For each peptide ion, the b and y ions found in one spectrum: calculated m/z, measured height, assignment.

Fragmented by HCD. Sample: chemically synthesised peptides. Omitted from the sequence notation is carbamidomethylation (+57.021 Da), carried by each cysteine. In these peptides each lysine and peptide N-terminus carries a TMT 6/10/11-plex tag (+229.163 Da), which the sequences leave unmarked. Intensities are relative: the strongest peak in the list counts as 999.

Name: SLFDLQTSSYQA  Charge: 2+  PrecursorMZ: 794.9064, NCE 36
218.114 60 y2
317.202 40 b1
381.177 30 y3
430.286 90 b2
577.355 120 b3
692.382 999 b4
805.466 430 b5
933.524 380 b6
1034.572 120 b7
1121.604 70 b8
1208.636 50 b9

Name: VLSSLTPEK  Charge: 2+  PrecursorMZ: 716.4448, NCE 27
329.239 679 b1
376.276 380 y1
442.323 450 b2
505.318 20 y2
529.355 230 b3
602.371 999 y3
616.387 230 b4
703.419 440 y4
729.471 330 b5
816.503 140 y5
830.518 579 b6
903.535 180 y6
990.567 310 y7
1056.614 110 b8
1103.651 350 y8

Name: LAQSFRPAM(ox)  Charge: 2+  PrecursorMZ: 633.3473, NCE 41
166.053 539 y1
237.090 160 y2
334.143 190 y3
343.254 629 b1
414.291 579 b2
466.779 639 b6++
515.306 70 b7++
542.350 899 b3
550.824 160 b8++
629.382 999 b4
776.450 679 b5
923.440 60 y8

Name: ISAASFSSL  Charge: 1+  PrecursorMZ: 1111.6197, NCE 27
219.134 10 y2
306.166 20 y3
343.254 659 b1
430.286 380 b2
453.234 20 y4
501.323 619 b3
540.266 20 y5
572.361 999 b4
611.304 20 y6
659.393 819 b5
682.341 10 y7
769.373 80 y8
806.461 809 b6
893.493 749 b7
980.525 480 b8

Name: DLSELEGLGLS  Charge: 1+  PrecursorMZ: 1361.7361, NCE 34
219.134 10 y2
345.197 450 b1
458.281 290 b2
545.313 330 b3
674.356 999 b4
787.440 529 b5
916.482 609 b6
973.504 679 b7
1086.588 280 b8
1143.609 350 b9
1256.694 90 b10